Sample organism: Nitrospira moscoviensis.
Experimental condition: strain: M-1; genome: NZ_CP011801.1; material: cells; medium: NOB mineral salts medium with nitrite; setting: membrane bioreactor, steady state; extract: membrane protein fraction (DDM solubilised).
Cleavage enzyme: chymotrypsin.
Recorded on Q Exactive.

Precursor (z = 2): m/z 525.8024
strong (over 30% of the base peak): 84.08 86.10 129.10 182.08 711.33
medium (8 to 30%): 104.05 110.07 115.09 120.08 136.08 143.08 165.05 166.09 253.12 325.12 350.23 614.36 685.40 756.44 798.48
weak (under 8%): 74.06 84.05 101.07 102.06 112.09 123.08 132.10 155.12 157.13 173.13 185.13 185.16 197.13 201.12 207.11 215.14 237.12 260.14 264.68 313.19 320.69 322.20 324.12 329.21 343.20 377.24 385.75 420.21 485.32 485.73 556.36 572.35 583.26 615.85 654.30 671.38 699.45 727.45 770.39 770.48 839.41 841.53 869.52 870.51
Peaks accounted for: immonium L/I = 86.10, y1 = 182.08, immonium K-17 = 84.08, immonium Y = 136.08, y2 = 253.12, b5 = 614.36, b7 = 798.48, immonium E = 102.06, b8 = 869.52, a8 = 841.53, b6 = 727.45, immonium E-18 = 84.05, immonium T = 74.06, a6 = 699.45, immonium R-17 = 112.09, b4 = 485.32
Suggested sequence: RKTVEIAAY
Estimated probability: 99%
Mods: none; Formula: C47H79N13O14; Theoretical neutral mass: 1049.5869 Da; Precursor mass error: +3.1 ppm; Share of listed intensity explained: 44%; Cleavages seen: 5 of 8; Protein: Putative Carboxymethylenebutenolidase (NITMOv2_2241, A0A0K2GDG4); Organism: Nitrospira moscoviensis; Measured neutral mass: 1049.590 Da